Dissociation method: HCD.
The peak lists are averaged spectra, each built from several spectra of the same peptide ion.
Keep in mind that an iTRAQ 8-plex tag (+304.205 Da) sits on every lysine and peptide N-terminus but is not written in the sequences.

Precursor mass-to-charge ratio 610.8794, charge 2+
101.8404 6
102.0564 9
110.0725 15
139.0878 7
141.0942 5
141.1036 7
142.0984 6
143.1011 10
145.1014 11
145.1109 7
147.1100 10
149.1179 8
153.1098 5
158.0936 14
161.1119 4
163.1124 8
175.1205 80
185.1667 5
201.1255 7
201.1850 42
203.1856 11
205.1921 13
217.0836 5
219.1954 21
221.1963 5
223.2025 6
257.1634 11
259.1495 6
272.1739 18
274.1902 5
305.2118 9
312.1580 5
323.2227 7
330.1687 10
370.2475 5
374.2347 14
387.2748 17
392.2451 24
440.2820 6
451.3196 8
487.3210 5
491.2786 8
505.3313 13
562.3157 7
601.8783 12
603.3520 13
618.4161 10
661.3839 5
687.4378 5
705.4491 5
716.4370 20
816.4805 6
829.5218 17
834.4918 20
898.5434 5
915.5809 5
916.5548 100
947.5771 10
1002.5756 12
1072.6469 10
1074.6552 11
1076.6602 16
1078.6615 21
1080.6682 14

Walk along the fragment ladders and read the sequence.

With a charge of 2+, the precursor at m/z 610.8794 amounts to 1219.744 Da as a neutral molecule.

y series, read from the C-terminus, starting from water plus a proton (19.018):
y1 175.1205: +156.1027 = R
y2 274.1902: +99.0697 = V
y3 387.2748: +113.0846 = L/I
y5 603.3520: +216.0772 = maybe C + L/I, or D + T, or E + S; order not shown
y6 716.4370: +113.0850 = L/I
y7 829.5218: +113.0848 = L/I
MH+ minus the last y ion: 391.23 = S with the terminal +304.21

The b series is read from the N-terminus and starts from a proton (1.007):
b1 392.2451: +391.2378 = S with the terminal +304.21
b2 505.3313: +113.0862 = L/I
b3 618.4161: +113.0848 = L/I
b4 705.4491: +87.0330 = S
b5 834.4918: +129.0427 = E
b6 947.5771: +113.0853 = L/I
Spacing between the final b ion and MH+ minus water: 255.16 = maybe R + V; order not shown

The matched peptide reads SILSELVR and has a calculated mass of 1219.744 Da. Telling L from I takes more than these masses.

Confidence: 0.99
Identified fragments: 175.1205 = y1; 392.2451 = b1; 834.4918 = b5; 716.4370 = y6; 387.2748 = y3; 829.5218 = y7; 158.0936 = y1-NH3; 505.3313 = b2; 603.3520 = y5; 601.8783 = parent-H2O++; 257.1634 = y2-NH3; 947.5771 = b6; 330.1687 = LSE internal; 618.4161 = b3; 102.0564 = E immonium; 305.2118 = whole tag; 816.4805 = b5-H2O; 370.2475 = y3-NH3; 687.4378 = b4-H2O; 274.1902 = y2; 312.1580 = LSE-H2O internal; 705.4491 = b4; 487.3210 = b2-H2O